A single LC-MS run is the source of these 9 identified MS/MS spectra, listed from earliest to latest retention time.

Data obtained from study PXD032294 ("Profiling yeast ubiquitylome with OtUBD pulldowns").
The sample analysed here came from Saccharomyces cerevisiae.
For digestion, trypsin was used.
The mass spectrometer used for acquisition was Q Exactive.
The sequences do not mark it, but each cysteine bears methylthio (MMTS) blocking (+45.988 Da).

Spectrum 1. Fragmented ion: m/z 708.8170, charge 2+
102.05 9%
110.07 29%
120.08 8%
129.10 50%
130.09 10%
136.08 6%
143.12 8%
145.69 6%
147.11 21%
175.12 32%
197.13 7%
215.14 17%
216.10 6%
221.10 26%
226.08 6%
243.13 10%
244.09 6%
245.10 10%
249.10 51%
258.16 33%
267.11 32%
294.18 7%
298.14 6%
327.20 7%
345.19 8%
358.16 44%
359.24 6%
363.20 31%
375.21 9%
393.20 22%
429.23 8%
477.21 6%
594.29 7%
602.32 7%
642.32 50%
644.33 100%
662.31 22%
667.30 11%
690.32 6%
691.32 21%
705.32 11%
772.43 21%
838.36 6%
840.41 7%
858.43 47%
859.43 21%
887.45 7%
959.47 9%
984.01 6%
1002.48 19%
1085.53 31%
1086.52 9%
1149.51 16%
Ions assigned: {"102.05": "a1", "110.07": "imm H", "175.12": "y1", "249.10": "b2-18", "267.11": "b2", "359.24": "y3", "602.32": "y5", "772.43": "y7", "887.45": "y8", "1002.48": "y9", "1149.51": "y10"}
Peptide call: EHM(ox)DDGINEAIR picked at isotope +1, 0.99
Chemical formula: C56H90N18O23S
Taxon: Saccharomyces cerevisiae
Neutral mass: 1415.619 Da (M+1 peak)

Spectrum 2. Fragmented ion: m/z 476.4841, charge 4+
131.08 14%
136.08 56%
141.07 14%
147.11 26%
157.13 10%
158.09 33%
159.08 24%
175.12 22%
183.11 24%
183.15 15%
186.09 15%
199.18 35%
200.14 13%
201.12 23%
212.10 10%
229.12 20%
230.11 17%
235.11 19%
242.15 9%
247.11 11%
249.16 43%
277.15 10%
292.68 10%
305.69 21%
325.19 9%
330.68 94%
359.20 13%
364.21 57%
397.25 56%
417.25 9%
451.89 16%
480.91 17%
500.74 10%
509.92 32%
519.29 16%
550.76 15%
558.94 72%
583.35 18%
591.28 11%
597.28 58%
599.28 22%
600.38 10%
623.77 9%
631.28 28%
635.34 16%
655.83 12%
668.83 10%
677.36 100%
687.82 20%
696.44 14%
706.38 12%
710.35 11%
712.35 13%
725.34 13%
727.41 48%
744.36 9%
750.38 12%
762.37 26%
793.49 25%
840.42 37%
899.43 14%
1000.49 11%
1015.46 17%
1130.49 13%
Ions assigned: {"147.11": "y1", "158.09": "a2", "186.09": "b2", "417.25": "y3", "500.74": "y8^2", "599.28": "y10-64^2", "631.28": "y10^2", "655.83": "y11-64^2", "687.82": "y11^2", "744.36": "y12^2", "762.37": "y6", "899.43": "y7", "1000.49": "y8", "1130.49": "y9-17"}
Peptide call: NATGALLNM(ox)THSEENRK picked at isotope +1, 0.90
Chemical formula: C76H128N26O29S
Taxon: Saccharomyces cerevisiae
Neutral mass: 1901.907 Da (M+1 peak)

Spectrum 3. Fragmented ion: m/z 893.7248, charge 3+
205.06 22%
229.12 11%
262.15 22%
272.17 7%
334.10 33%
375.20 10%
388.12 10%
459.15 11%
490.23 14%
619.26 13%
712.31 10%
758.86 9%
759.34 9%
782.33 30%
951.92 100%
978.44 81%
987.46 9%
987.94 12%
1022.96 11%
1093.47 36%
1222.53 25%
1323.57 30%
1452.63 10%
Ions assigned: {"229.12": "b2", "262.15": "y2", "712.31": "b7-64", "758.86": "y14^2", "951.92": "y18^2", "978.44": "y19-18^2", "987.46": "y19^2", "1022.96": "y20^2"}
Peptide call: IDEEM(ox)AAPSSDGNAGDDNLREVNSR picked at isotope +1, 0.90
Chemical formula: C104H168N34O47S
Taxon: Saccharomyces cerevisiae
Neutral mass: 2678.153 Da (M+1 peak)

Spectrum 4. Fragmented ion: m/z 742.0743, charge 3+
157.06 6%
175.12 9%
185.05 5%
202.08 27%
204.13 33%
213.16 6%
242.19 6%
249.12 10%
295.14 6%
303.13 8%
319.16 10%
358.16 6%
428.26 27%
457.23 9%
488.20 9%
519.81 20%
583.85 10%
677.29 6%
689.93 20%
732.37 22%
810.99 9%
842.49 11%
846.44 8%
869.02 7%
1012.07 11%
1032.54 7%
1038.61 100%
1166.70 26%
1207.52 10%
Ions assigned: {"175.12": "y1", "185.05": "b2-17", "202.08": "b2", "213.16": "IV internal", "242.19": "IK internal", "303.13": "b3", "358.16": "DEI internal", "428.26": "y4", "457.23": "DEIV internal", "488.20": "b5", "519.81": "y10^2", "583.85": "y11^2", "689.93": "y13^2", "810.99": "y15^2", "842.49": "y8", "1038.61": "y10", "1166.70": "y11"}
Peptide call: SNTNADEIVIKPVTNAKPVGR picked at isotope +1, 0.98
Chemical formula: C95H163N29O32
Taxon: Saccharomyces cerevisiae
Neutral mass: 2223.201 Da (M+1 peak)

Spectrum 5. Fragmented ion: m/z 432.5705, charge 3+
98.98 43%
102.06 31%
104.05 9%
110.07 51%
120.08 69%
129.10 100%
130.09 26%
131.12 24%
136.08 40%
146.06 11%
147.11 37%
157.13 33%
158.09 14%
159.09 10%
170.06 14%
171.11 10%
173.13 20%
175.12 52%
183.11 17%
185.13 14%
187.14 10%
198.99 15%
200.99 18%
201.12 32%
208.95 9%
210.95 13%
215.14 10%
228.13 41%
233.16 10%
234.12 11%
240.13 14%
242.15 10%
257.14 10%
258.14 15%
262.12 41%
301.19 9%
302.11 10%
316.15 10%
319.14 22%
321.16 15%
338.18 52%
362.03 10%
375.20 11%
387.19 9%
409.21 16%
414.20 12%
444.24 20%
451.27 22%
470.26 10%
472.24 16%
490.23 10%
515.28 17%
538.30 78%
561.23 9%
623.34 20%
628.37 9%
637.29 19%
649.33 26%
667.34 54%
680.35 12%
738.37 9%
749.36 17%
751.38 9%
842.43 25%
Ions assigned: {"102.06": "imm E", "136.08": "imm Y", "158.09": "y1-17", "175.12": "y1", "316.15": "SDL internal", "321.16": "y2-17", "338.18": "y2", "387.19": "SDLA internal", "444.24": "b4", "451.27": "y3", "470.26": "b9-18^2", "538.30": "y4", "628.37": "b6", "649.33": "y5-18", "667.34": "y5", "738.37": "y6"}
Peptide call: IKSDLAESLYR picked at isotope +1, 0.98
Chemical formula: C57H95N15O19
Taxon: Saccharomyces cerevisiae
Neutral mass: 1294.690 Da (M+1 peak)

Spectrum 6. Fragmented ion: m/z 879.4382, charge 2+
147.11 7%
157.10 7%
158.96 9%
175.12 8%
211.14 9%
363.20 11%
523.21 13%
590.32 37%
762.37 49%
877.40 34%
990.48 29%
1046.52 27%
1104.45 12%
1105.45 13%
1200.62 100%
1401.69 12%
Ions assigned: {"157.10": "b2", "175.12": "y1", "211.14": "PL internal", "363.20": "y3", "590.32": "y5", "762.37": "y7", "877.40": "y8", "990.48": "y9", "1200.62": "y11", "1401.69": "y13"}
Peptide call: VGEASNPLLDGN(deam)NLSTR, 0.85; else VGEASNPLLDGNN(deam)LSTR, 0.10
The site of the modification is ambiguous.
Chemical formula: C72H120N22O29
Taxon: Saccharomyces cerevisiae
Neutral mass: 1756.862 Da

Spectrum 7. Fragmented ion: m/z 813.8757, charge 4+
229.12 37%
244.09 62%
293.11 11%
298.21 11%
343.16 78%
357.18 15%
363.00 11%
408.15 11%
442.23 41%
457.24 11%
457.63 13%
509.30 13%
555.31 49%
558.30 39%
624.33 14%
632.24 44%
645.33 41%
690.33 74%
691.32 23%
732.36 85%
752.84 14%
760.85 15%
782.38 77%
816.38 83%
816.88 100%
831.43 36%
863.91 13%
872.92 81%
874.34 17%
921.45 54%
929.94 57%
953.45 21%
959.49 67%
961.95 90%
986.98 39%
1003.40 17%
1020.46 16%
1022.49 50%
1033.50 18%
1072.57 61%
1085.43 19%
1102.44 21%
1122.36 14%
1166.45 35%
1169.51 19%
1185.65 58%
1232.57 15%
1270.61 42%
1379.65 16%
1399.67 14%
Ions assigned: {"244.09": "y2-17", "357.18": "DQI internal", "408.15": "y3", "624.33": "b5-18", "632.24": "y5", "816.38": "b15^2", "816.88": "b15^2 M+1", "863.91": "b16-18^2", "872.92": "b16^2", "874.34": "y7", "986.98": "b18^2", "1003.40": "y8", "1166.45": "y9"}
Peptide call: IREDKGVEDATSSDQIVELYENQSHM(ox)QN picked at isotope +1, 0.90
Chemical formula: C133H211N39O54S
Taxon: Saccharomyces cerevisiae
Neutral mass: 3251.474 Da (M+1 peak)

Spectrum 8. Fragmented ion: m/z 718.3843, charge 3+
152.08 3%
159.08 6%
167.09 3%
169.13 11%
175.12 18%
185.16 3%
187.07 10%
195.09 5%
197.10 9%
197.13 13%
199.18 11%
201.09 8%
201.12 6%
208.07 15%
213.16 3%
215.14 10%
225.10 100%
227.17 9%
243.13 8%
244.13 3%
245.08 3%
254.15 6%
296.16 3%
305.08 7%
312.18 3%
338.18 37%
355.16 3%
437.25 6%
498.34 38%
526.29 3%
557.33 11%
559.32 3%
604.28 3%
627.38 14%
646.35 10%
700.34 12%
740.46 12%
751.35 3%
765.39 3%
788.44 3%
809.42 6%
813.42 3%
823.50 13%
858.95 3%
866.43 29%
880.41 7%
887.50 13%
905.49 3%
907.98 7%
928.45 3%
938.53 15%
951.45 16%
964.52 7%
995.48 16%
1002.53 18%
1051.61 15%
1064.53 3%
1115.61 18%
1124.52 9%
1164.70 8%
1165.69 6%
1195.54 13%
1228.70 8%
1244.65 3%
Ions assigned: {"175.12": "y1", "185.16": "IV-28 internal", "197.10": "a2", "199.18": "LL-28 internal", "213.16": "IV internal", "215.14": "LE-28 internal", "225.10": "b2", "227.17": "LL internal", "243.13": "LE internal", "244.13": "DK internal", "245.08": "DE internal", "338.18": "b3", "437.25": "b4", "498.34": "y4", "627.38": "y5", "740.46": "y6", "823.50": "y7-64", "887.50": "y7", "907.98": "y15^2", "938.53": "y8-64", "964.52": "y16^2", "1002.53": "y8", "1051.61": "y9-64", "1115.61": "y9", "1164.70": "y10-64", "1228.70": "y10"}
Peptide call: SHIVDEDKLLDM(ox)LEPLLR picked at isotope +1, 0.99
Chemical formula: C94H158N24O31S
Taxon: Saccharomyces cerevisiae
Neutral mass: 2152.131 Da (M+1 peak)

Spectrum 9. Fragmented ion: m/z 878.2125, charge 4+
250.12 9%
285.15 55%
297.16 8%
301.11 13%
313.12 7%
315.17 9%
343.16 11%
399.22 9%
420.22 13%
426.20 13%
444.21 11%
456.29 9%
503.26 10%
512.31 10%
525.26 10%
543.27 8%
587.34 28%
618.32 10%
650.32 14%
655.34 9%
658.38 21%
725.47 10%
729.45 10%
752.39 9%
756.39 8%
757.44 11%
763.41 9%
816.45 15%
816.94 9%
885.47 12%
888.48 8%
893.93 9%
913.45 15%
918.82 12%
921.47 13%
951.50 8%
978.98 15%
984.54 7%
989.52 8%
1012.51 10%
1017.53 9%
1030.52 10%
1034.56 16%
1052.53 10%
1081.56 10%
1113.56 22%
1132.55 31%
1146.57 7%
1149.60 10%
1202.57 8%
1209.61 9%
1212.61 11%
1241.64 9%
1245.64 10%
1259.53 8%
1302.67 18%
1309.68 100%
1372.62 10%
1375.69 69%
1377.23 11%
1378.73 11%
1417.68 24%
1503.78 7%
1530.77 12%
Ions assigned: {"315.17": "a3", "343.16": "b3", "426.20": "b4-18", "444.21": "b4", "503.26": "y5", "525.26": "b5-18", "543.27": "b5", "618.32": "b12^2", "650.32": "y6", "752.39": "y14^2", "756.39": "b7", "763.41": "y7", "921.47": "y9", "951.50": "y27^3", "989.52": "y28^3", "1017.53": "y10-17", "1030.52": "y19^2", "1034.56": "y10", "1081.56": "b11-17", "1132.55": "y11-17", "1149.60": "y11", "1241.64": "y23^2", "1375.69": "y13", "1377.23": "y26^2", "1503.78": "y14"}
Peptide call: LDNTVNVTGLAHITEIADKKPEDLSALFGVGDR picked at isotope +1, 0.99
Chemical formula: C153H250N42O52
Taxon: Saccharomyces cerevisiae
Neutral mass: 3508.821 Da (M+1 peak)